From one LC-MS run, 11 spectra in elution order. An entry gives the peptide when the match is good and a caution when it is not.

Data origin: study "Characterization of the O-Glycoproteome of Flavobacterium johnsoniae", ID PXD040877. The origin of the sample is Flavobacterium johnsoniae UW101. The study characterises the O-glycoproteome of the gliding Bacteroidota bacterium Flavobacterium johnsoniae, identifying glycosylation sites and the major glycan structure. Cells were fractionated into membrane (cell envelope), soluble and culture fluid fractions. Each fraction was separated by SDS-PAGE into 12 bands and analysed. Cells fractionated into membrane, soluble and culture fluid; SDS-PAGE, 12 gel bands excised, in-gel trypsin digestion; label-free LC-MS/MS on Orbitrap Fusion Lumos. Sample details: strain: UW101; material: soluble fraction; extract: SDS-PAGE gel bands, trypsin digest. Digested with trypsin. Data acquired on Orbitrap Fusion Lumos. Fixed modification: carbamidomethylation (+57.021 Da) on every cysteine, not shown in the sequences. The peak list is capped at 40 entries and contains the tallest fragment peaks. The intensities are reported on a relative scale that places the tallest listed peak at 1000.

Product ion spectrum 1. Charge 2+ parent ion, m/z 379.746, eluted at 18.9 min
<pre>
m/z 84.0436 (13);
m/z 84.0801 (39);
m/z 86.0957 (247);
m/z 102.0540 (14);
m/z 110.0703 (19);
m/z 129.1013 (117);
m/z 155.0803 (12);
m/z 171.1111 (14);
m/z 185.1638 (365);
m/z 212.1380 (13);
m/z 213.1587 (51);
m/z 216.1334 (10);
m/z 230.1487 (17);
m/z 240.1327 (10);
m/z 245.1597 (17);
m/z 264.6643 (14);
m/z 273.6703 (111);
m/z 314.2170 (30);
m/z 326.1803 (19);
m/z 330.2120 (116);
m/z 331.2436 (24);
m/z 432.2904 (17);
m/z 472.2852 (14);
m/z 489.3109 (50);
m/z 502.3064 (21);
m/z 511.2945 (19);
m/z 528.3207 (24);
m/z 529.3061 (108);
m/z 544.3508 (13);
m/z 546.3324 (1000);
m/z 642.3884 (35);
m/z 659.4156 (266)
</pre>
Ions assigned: y2 331.2436 | y3 432.2904 | y4 489.3109 | y4^2 245.1597 | y5 546.3324 | y5^2 273.6703 | y6 659.4156 | y6^2 330.2120 | b2 213.1587 | y2-NH3 314.2170 | y4-NH3 472.2852 | y5-H2O 528.3207 | y5-NH3 529.3061 | y5-H2O^2 264.6643 | y6-NH3 642.3884 | a2 185.1638 | internal LG 171.1111 | L/I immonium 86.0957
Peptide call: VLGGTK(+28.03)R
Certainty: 0.70
Other possibilities: VLGGTKR(+28.03), 0.15

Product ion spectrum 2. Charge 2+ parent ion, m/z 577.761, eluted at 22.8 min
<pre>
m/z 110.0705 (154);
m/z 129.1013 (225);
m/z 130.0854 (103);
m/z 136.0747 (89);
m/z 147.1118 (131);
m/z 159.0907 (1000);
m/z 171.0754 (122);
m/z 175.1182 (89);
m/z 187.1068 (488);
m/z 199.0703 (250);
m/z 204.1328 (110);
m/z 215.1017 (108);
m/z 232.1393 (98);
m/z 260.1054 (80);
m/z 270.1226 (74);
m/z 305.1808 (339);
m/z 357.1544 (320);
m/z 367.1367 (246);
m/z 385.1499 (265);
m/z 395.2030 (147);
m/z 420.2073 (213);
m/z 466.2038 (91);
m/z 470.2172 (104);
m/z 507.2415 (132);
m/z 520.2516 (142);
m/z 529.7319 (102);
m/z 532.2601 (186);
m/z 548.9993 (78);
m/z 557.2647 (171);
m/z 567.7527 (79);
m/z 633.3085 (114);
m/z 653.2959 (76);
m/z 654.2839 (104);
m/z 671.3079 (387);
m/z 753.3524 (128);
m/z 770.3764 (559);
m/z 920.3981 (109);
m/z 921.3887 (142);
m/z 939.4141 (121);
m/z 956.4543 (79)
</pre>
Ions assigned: y1 147.1118 | y2 204.1328 | y3 305.1808 | y4 420.2073 | y5 557.2647 | y6 671.3079 | y7 770.3764 | y8 956.4543 | y9^2 507.2415 | b2 199.0703 | b3 385.1499 | y1-H2O 129.1013 | y1-NH3 130.0854 | y2-NH3 187.1068 | y6-H2O 653.2959 | y6-NH3 654.2839 | y7-NH3 753.3524 | y8-NH3^2 470.2172 | b3-H2O 367.1367 | b4-H2O 466.2038 | a2 171.0754 | a3 357.1544 | H immonium 110.0705 | W immonium 159.0907
Peptide call: (+26.02)-DGWVNHDTGK
Certainty: 0.90

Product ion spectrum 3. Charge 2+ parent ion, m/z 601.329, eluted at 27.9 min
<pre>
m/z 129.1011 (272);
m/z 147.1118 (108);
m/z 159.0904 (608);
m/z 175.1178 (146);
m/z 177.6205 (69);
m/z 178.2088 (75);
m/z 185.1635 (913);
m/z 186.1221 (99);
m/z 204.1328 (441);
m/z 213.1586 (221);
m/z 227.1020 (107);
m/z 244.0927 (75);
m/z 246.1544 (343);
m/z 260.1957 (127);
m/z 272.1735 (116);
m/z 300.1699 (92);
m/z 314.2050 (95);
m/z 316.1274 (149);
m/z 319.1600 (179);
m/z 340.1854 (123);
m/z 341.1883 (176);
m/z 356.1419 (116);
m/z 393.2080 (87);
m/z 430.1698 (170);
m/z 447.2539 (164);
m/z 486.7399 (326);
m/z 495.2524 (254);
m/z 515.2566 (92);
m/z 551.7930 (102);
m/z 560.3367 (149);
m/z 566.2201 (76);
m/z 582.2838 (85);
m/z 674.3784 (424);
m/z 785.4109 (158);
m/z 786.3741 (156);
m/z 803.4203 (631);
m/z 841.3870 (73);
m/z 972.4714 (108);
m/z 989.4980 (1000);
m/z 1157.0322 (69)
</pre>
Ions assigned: y1 147.1118 | y2 204.1328 | y3 319.1600 | y4 447.2539 | y5 560.3367 | y6 674.3784 | y7 803.4203 | y8 989.4980 | y8^2 495.2524 | y9^2 551.7930 | b2 213.1586 | y1-H2O 129.1011 | y2-H2O 186.1221 | y7-H2O 785.4109 | y7-H2O^2 393.2080 | y8-NH3 972.4714 | y8-NH3^2 486.7399 | a2 185.1635 | internal EN 244.0927 | internal LW-CO 272.1735 | internal LW 300.1699 | internal WE 316.1274 | internal WEN 430.1698 | W immonium 159.0904
Peptide call: VLWENLKN(+0.98)GK
Certainty: 0.99

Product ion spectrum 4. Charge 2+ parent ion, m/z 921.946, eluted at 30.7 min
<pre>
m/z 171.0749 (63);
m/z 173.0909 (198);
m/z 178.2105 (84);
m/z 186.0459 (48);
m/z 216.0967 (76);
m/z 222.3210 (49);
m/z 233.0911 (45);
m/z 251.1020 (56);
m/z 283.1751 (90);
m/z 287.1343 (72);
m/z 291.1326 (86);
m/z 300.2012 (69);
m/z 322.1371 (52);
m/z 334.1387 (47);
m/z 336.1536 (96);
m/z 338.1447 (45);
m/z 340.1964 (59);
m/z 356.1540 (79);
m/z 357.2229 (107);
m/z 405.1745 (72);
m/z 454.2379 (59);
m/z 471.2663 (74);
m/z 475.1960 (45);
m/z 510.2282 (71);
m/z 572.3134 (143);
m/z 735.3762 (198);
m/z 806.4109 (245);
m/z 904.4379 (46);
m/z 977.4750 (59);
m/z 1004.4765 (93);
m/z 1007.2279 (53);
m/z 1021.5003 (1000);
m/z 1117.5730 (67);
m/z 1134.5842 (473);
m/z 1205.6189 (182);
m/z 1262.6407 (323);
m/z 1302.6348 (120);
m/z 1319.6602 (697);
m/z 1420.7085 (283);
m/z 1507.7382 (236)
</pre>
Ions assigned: y2 300.2012 | y3 357.2229 | y4 471.2663 | y5 572.3134 | y6 735.3762 | y7 806.4109 | y9 1021.5003 | y10 1134.5842 | y11 1205.6189 | y12 1262.6407 | y13 1319.6602 | y14 1420.7085 | y15 1507.7382 | b2 173.0909 | b3 336.1536 | y2-NH3 283.1751 | y3-NH3 340.1964 | y4-NH3 454.2379 | y9-NH3 1004.4765 | y13-NH3 1302.6348 | b4-H2O 405.1745 | internal TN 216.0967 | internal YS-H2O 233.0911 | internal YS 251.1020 | internal TNA 287.1343 | internal AYS 322.1371
Peptide call: TAYSTGGAITNAYTNGPR(+28.03)
Certainty: 0.90

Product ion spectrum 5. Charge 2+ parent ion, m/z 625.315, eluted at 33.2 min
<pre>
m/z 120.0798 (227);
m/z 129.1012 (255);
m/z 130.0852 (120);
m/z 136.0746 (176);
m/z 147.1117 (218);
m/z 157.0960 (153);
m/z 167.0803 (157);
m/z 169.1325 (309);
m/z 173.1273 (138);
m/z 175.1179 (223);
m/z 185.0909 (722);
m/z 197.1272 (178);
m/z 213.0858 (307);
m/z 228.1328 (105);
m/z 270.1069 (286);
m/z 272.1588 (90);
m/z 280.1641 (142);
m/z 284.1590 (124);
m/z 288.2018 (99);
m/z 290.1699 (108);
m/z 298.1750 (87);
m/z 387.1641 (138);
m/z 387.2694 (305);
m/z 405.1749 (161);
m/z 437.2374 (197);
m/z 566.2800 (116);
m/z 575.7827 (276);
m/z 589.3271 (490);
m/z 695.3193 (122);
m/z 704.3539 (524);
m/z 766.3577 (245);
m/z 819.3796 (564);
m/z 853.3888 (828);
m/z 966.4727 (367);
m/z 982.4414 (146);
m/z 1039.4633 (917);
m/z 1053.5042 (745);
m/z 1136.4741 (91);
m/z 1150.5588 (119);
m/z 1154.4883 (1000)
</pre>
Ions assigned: y1 147.1117 | y2 290.1699 | y3 437.2374 | y4 566.2800 | y5 695.3193 | y6 766.3577 | y7 853.3888 | y8 966.4727 | y9 1053.5042 | y10 1150.5588 | y10^2 575.7827 | b2 197.1272 | b3 284.1590 | y1-H2O 129.1012 | y1-NH3 130.0852 | y2-H2O 272.1588 | a2 169.1325 | internal PSI-H2O 280.1641 | internal PSI 298.1750 | F immonium 120.0798
Peptide call: VPSISAEEFE(+14.02)K
Certainty: 0.90

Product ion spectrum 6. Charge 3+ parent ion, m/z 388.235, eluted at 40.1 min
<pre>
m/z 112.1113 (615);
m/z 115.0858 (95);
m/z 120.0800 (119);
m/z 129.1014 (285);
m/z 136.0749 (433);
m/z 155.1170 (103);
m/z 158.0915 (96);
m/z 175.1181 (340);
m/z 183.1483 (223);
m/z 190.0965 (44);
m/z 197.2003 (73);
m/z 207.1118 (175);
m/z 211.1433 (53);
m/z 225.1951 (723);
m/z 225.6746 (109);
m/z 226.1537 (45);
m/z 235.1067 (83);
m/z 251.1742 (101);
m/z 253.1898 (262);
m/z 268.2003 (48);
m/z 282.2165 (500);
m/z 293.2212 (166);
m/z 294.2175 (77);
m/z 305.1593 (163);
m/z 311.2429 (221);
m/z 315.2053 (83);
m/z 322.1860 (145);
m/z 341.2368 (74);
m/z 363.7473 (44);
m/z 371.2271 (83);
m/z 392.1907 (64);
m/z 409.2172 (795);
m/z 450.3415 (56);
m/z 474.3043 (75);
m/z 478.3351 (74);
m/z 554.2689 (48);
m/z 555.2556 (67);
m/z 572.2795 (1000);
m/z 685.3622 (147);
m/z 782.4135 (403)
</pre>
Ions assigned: y1 175.1181 | y2 322.1860 | y3 409.2172 | y4 572.2795 | y5 685.3622 | y6 782.4135 | b2 253.1898 | b4 478.3351 | y1-NH3 158.0915 | y2-NH3 305.1593 | y3-NH3 392.1907 | y4-H2O 554.2689 | y4-NH3 555.2556 | a1 112.1113 | a2 225.1951 | a4 450.3415 | internal PI-CO 183.1483 | internal SF-CO 207.1118 | internal PI 211.1433 | internal KP 226.1537 | internal SF 235.1067 | F immonium 120.0800 | Y immonium 136.0749
Peptide call: (+26.02)-ILKPIYSFR
Certainty: 0.85
Other possibilities: another sequence or form, 0.15

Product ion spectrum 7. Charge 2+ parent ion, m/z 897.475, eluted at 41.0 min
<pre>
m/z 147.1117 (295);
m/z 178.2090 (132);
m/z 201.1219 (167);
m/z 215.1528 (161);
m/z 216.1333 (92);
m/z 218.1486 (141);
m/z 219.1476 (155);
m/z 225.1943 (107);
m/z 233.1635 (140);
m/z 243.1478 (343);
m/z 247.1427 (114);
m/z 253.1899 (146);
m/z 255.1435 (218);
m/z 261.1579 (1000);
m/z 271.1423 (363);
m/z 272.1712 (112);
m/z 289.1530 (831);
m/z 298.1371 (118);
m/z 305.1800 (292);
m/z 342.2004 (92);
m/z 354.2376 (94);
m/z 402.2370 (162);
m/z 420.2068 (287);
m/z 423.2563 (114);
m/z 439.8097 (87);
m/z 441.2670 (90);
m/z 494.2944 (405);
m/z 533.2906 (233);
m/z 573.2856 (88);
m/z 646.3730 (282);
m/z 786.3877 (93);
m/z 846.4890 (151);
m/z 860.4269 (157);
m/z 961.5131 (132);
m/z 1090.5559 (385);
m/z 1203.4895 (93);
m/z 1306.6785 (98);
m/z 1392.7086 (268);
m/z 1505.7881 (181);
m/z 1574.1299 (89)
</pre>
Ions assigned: y1 147.1117 | y2 218.1486 | y3 305.1800 | y4 420.2068 | y5 533.2906 | y6 646.3730 | y8 846.4890 | y9 961.5131 | y10 1090.5559 | y13 1392.7086 | y14 1505.7881 | b2 289.1530 | b3 402.2370 | y2-NH3 201.1219 | b2-H2O 271.1423 | a2 261.1579 | internal SK 216.1333 | internal LLD 342.2004 | internal VLLD 441.2670
Peptide call: (+42.01)-VFLSSKEDTVLLDSAK
Certainty: 0.90

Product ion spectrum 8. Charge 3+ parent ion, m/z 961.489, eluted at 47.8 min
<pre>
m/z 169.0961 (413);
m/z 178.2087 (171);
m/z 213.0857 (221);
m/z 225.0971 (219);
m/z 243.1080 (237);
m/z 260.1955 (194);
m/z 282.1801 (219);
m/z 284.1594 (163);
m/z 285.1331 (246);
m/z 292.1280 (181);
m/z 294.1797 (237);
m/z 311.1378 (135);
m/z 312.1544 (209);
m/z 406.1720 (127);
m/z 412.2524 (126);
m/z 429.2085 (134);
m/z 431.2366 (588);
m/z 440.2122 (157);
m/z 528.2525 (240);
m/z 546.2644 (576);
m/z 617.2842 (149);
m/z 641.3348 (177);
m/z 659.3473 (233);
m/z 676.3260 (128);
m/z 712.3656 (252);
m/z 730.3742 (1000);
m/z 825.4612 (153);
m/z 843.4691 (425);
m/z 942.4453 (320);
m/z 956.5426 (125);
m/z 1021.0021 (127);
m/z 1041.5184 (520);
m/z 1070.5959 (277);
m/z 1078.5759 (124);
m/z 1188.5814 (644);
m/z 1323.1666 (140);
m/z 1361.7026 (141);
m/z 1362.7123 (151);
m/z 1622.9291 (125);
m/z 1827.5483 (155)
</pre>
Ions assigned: y2 294.1797 | y3 431.2366 | y4 546.2644 | y5 659.3473 | y7 843.4691 | y8 956.5426 | y9 1070.5959 | y11 1361.7026 | b4 429.2085 | b6 617.2842 | b7 730.3742 | b9 942.4453 | b10 1041.5184 | b11 1188.5814 | b12^2 676.3260 | y4-H2O 528.2525 | b7-H2O 712.3656 | internal PD 213.0857 | internal QN 243.1080 | internal HF 285.1331 | internal YQ 292.1280 | internal FY 311.1378 | internal PDV 312.1544 | internal YQN 406.1720 | internal NIIA 412.2524 | y11+i 1362.7123
Peptide call: KDNATSIPDVFYAVYQNIIAIN(+0.98)HFK
Certainty: 0.95

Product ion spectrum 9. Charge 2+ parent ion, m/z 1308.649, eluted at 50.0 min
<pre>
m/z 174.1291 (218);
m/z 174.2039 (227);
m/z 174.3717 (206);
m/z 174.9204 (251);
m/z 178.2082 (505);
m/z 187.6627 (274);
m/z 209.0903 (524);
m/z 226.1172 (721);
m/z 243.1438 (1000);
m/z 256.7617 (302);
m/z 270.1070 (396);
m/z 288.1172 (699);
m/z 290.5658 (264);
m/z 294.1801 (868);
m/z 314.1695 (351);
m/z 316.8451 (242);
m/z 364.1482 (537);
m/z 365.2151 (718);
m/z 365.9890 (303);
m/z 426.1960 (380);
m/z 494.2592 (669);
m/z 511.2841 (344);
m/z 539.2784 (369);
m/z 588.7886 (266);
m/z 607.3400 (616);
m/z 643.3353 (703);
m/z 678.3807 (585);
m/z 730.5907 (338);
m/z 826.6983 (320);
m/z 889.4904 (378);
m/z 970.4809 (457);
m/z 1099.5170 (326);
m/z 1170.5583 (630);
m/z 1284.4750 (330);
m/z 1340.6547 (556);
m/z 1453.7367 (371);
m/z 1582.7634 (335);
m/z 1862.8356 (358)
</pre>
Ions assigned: y2 294.1801 | y3 365.2151 | y4 494.2592 | y5 607.3400 | y6 678.3807 | y8 970.4809 | y9 1099.5170 | y10 1170.5583 | y12 1340.6547 | y13 1453.7367 | y14 1582.7634 | b2 243.1438 | b6 643.3353 | b2-NH3 226.1172 | internal N(+0.98)TA-H2O 270.1070 | internal N(+0.98)TA 288.1172 | internal LAE 314.1695 | internal AEY 364.1482
Peptide call: NKN(+0.98)TAILYDELGLAEYEAIEAFK
Certainty: 0.90

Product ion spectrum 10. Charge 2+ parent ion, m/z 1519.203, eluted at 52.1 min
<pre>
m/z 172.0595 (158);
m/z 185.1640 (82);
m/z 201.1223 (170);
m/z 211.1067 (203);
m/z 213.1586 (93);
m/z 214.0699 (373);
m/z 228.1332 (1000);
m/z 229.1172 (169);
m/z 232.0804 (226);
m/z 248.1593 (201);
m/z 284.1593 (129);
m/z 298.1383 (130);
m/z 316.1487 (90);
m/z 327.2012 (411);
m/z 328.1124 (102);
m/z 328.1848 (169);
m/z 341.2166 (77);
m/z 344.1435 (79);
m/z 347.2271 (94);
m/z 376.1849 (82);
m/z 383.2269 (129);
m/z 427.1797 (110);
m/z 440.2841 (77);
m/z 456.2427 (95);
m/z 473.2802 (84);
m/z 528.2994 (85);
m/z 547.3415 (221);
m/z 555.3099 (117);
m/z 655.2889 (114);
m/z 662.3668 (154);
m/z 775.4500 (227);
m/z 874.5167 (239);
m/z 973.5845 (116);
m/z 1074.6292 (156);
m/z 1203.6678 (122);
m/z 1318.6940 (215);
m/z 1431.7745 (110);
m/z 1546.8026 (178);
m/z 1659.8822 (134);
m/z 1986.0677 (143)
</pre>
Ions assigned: y4 473.2802 | b2 229.1172 | b3 376.1849 | b2-H2O 211.1067 | a2 201.1223
Peptide call: DLFIINCQGYN(+0.98)GLGM(+15.99)GFGSFIAGDIGQR
Certainty: 0.30
Other possibilities: DLFIIN(+0.98)CQGYNGLGM(+15.99)GFGSFIAGDIGQR, 0.05; another sequence or form, 0.65

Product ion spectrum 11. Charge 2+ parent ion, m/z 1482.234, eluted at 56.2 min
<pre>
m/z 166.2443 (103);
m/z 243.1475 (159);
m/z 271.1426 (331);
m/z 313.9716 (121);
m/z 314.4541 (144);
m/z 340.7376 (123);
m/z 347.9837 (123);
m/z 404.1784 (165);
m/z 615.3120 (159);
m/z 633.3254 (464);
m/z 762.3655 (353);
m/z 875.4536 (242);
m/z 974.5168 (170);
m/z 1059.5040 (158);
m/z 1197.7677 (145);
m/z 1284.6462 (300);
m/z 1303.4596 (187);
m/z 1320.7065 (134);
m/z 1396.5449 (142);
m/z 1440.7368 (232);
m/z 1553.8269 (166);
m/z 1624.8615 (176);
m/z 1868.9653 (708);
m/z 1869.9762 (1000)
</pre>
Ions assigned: y9 875.4536 | y10 974.5168 | y12 1284.6462 | y14 1440.7368 | y15 1553.8269 | y16 1624.8615 | y18 1868.9653 | b3 404.1784 | b5 633.3254 | b6 762.3655 | b2-H2O 271.1426 | b5-H2O 615.3120 | y18+i 1869.9762
Peptide call: (+42.01)-VFDKTEM(+15.99)SVPFALGVFYVIEGSSLGGR
Certainty: 0.40
Other possibilities: another sequence or form, 0.60